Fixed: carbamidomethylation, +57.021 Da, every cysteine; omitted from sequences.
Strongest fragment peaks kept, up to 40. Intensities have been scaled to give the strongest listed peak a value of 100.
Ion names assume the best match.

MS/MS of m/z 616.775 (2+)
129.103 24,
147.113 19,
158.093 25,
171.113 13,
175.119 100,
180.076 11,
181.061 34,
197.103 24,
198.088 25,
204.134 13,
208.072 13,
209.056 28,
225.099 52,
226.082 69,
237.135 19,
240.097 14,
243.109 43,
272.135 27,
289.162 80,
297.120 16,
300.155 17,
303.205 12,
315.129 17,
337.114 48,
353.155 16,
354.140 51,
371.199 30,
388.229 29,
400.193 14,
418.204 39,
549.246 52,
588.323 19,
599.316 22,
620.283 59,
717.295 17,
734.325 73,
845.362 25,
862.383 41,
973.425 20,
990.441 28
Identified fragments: 175.119: y1, 289.162: y2, 418.204: y3, 549.246: y4, 620.283: y5, 734.325: y6, 862.383: y7, 990.441: y8, 243.109: b2, 158.093: y1-NH3, 272.135: y2-NH3, 400.193: y3-H2O, 717.295: y6-NH3, 845.362: y7-NH3, 225.099: b2-H2O, 226.082: b2-NH3, 353.155: b3-H2O, 354.140: b3-NH3
Proposed peptides:
* QNQQNAMENR, 99%
Modified residues: none; Matched intensity: 64%; Bonds covered: 8 of 9; Observed mass: 1231.535 Da; Order not shown by the fragments: Q1-N2

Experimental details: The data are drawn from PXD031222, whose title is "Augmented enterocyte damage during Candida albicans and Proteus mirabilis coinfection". The study's record names Candida albicans and Proteus mirabilis HI4320. Recorded for this sample: strain: HI4320; medium: KBM cell culture medium; treatment: none (unconditioned medium); time: 5 h. The digesting enzyme was trypsin. The mass spectrometer was Q Exactive HF.